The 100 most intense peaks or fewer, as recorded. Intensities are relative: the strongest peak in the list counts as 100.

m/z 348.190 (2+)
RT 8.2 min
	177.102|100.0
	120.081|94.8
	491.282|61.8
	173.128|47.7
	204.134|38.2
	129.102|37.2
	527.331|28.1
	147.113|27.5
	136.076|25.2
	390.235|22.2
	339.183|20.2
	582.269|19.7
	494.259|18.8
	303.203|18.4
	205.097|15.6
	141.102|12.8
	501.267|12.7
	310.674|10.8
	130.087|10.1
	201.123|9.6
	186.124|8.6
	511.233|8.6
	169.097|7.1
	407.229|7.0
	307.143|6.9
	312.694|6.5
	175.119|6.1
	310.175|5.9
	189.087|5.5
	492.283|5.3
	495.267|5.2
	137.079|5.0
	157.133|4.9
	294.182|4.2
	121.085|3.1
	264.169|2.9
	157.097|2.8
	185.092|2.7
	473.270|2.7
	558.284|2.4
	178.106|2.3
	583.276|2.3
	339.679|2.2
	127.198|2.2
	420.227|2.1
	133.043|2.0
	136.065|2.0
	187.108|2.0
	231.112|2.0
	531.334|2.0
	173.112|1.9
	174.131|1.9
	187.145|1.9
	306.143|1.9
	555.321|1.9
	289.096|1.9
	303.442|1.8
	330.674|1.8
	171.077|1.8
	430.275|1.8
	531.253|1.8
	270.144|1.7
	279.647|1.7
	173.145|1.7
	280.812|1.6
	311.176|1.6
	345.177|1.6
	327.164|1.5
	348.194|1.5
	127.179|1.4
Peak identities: 147.113 y(1); 204.134 y(2); 303.203 y(3); 390.235 y(4); 491.282 y(5); 205.097 b(2); 306.143 b(3); 129.102 y(1)-H2O; 130.087 y(1)-NH3; 186.124 y(2)-H2O; 187.108 y(2)-NH3; 473.270 y(5)-H2O; 310.674 y(6)-H2O++; 531.253 b(6)-H2O; 177.102 a(2); 339.183 precursor-H2O++; 339.679 precursor-NH3++; 157.097 int(VG); 171.077 int(TS-H2O); 189.087 int(TS); 345.177 int(TSVG); 120.081 immonium F; 121.085 immonium F isotope; 178.106 a(2) isotope; 311.176 y(6)-H2O++ isotope; 492.283 y(5) isotope
Best match: GFTSVGK, probability 0.98
Bonds covered: 5 of 6 | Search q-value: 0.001

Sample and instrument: Digest: trypsin. Fragmentation: HCD.